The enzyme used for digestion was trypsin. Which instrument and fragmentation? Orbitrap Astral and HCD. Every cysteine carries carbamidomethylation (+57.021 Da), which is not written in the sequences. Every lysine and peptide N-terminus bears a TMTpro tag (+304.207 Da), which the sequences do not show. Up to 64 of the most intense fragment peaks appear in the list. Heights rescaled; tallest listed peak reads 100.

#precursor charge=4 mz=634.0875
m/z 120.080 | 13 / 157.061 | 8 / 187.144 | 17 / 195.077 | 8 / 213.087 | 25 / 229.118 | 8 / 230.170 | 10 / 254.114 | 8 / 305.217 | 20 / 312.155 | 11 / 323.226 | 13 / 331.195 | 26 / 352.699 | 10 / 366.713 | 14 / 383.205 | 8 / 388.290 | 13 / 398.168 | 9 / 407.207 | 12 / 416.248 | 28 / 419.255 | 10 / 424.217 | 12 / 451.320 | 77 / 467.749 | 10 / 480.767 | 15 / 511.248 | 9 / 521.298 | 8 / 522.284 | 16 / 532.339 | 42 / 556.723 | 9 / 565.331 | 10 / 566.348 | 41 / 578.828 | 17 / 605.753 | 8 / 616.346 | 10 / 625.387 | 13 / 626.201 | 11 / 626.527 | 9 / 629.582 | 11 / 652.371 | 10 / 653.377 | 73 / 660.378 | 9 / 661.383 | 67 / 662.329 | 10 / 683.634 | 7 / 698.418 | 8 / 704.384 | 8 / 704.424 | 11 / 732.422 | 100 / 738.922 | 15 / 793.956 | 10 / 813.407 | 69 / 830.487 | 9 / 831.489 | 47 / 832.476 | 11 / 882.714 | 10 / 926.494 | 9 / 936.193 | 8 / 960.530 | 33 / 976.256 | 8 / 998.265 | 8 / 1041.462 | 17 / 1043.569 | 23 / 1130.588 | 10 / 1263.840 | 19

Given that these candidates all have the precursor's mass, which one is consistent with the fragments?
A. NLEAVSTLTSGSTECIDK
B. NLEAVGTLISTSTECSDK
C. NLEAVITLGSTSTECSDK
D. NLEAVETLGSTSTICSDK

D
b and y ions that find a matching peak: 7 for A, 10 for B, 10 for C and 12 for D.

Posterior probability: 0.99
Fragment ions:
int(VE)	229.12
y4++	407.21
b1	419.26
y1	451.32
b2	532.34
y2	566.35
prec-H2O++++	629.58
y3	653.38
b3	661.38
a4	704.42
b4	732.42
y4	813.41
b5	831.49
y5	926.49
b6	960.53
b7-H2O	1043.57